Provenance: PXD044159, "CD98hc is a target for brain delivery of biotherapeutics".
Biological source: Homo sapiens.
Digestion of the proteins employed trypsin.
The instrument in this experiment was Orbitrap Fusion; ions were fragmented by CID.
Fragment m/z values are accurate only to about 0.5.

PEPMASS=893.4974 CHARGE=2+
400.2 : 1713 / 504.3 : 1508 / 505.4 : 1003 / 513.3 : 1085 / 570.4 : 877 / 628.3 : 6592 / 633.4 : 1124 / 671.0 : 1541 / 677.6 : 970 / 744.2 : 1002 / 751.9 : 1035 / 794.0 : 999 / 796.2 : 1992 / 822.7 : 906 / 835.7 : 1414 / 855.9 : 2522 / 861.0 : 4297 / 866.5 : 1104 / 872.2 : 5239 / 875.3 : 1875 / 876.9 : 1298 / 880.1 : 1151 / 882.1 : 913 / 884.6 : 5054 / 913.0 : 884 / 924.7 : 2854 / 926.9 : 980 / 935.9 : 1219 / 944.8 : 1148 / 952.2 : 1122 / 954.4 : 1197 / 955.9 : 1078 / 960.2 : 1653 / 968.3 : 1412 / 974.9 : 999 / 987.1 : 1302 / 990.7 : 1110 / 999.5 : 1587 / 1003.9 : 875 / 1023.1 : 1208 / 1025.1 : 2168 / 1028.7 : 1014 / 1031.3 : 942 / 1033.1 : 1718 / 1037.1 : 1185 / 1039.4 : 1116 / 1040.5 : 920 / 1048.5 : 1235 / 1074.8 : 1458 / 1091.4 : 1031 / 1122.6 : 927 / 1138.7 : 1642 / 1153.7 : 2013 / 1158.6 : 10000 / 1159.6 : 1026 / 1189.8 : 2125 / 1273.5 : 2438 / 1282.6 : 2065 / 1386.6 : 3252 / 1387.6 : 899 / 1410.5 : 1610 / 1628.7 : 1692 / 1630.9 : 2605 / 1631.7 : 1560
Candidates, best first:
1. [TMT6plex]-GIIDSFYQEQK[TMT6plex] 90%
Elemental formula: C76[13C]8H130N16[15N]2O24
Theoretical neutral mass: 1784.9714 Da
Cleavages seen: 6 of 10
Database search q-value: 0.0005
Source protein: Long-chain-fatty-acid--CoA ligase ACSBG1 (ACSBG1, Q96GR2)
Species: Homo sapiens
Fragment assignments:
400.2 : 1713 b2 / 504.3 : 1508 y2 / 505.4 : 1003 n/a / 513.3 : 1085 b3 / 570.4 : 877 n/a / 628.3 : 6592 b4 / 633.4 : 1124 y3 / 671.0 : 1541 n/a / 677.6 : 970 n/a / 744.2 : 1002 n/a / 751.9 : 1035 n/a / 794.0 : 999 n/a / 796.2 : 1992 n/a / 822.7 : 906 n/a / 835.7 : 1414 n/a / 855.9 : 2522 n/a / 861.0 : 4297 n/a / 866.5 : 1104 n/a / 872.2 : 5239 n/a / 875.3 : 1875 n/a / 876.9 : 1298 n/a / 880.1 : 1151 n/a / 882.1 : 913 n/a / 884.6 : 5054 parent-H2O^2 / 913.0 : 884 n/a / 924.7 : 2854 n/a / 926.9 : 980 n/a / 935.9 : 1219 n/a / 944.8 : 1148 n/a / 952.2 : 1122 n/a / 954.4 : 1197 n/a / 955.9 : 1078 n/a / 960.2 : 1653 n/a / 968.3 : 1412 n/a / 974.9 : 999 n/a / 987.1 : 1302 n/a / 990.7 : 1110 n/a / 999.5 : 1587 n/a / 1003.9 : 875 n/a / 1023.1 : 1208 n/a / 1025.1 : 2168 n/a / 1028.7 : 1014 n/a / 1031.3 : 942 n/a / 1033.1 : 1718 n/a / 1037.1 : 1185 n/a / 1039.4 : 1116 n/a / 1040.5 : 920 n/a / 1048.5 : 1235 n/a / 1074.8 : 1458 n/a / 1091.4 : 1031 n/a / 1122.6 : 927 n/a / 1138.7 : 1642 n/a / 1153.7 : 2013 b8 / 1158.6 : 10000 y7 / 1159.6 : 1026 y7+i / 1189.8 : 2125 n/a / 1273.5 : 2438 y8 / 1282.6 : 2065 b9 / 1386.6 : 3252 y9 / 1387.6 : 899 y9+i / 1410.5 : 1610 b10 / 1628.7 : 1692 n/a / 1630.9 : 2605 n/a / 1631.7 : 1560 n/a